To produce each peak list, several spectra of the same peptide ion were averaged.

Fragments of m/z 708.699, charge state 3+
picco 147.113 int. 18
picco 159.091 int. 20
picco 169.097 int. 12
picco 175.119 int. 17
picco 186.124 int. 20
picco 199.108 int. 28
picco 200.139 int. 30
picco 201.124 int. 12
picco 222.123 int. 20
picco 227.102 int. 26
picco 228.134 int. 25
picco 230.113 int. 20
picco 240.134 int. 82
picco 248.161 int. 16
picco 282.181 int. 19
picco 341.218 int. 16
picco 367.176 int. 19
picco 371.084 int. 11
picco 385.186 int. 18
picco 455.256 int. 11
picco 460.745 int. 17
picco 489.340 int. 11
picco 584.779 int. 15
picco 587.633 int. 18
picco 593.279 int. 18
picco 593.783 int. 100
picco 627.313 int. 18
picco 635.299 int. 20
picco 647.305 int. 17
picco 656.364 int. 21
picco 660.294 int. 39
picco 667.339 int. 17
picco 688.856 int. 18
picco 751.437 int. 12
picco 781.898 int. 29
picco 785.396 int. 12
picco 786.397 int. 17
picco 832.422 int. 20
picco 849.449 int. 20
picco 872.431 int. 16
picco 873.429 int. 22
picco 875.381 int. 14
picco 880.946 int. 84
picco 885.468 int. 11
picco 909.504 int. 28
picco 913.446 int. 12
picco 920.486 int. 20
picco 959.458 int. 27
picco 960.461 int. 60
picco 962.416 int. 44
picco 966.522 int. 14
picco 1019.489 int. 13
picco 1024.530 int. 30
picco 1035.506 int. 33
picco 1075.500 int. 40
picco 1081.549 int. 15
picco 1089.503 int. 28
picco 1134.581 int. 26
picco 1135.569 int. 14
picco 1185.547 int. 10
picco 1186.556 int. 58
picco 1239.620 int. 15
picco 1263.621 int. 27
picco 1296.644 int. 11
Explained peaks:
  147.113 y(1)
  199.108 b(3)-17^2
  248.161 y(2)
  282.181 b(2)-17
  455.256 y(8)^2
  489.340 y(4)
  656.364 b(5)
  751.437 y(6)
  873.429 b(15)-18^2
  885.468 b(7)
  909.504 y(8)
  913.446 y(16)^2
  1024.530 y(9)
  1134.581 y(10)-18
  1135.569 y(10)-17
  1239.620 y(11)
Rank 1: LK[Carbamidomethyl]DLETQSQDGTFDKLTK
Confidence in the match: likely, 80%
Next best: [Carbamidomethyl]-LKDLETQSQDGTFDKLTK (unlikely, 15%)
Protein: Small ribosomal subunit protein uS2 (rpsB, P0A7V0)
Taxon: Escherichia coli

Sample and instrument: Source organism: Escherichia coli. Fragmentation | HCD.